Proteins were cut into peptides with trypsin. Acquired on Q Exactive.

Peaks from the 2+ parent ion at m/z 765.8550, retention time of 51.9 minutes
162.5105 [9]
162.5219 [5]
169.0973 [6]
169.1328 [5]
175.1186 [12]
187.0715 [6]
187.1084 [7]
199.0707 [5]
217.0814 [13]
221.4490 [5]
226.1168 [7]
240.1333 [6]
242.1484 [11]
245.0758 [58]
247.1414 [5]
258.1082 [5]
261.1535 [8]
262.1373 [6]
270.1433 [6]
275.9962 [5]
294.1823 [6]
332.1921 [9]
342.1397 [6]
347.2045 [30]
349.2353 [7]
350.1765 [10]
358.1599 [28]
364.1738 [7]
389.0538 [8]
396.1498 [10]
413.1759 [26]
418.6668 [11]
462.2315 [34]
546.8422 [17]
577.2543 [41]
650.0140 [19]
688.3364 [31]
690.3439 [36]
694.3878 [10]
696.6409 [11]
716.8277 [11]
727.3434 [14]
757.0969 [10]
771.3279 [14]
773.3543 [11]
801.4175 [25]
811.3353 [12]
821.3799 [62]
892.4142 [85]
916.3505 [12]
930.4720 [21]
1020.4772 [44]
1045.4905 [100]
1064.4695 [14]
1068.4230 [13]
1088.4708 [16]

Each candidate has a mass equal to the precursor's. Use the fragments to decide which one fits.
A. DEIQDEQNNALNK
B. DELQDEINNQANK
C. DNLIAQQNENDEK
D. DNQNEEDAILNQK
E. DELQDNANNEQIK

Candidate B. Matched b and y fragment ions: 6 for A, 8 for B, 0 for C, 1 for D and 4 for E.

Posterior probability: 99%
Fragment assignments: 1045.4905: y9; 245.0758: b2; 688.3364: y6; 358.1599: b3; 801.4175: y7; 930.4720: y8; 217.0814: a2; 332.1921: y3; 261.1535: y2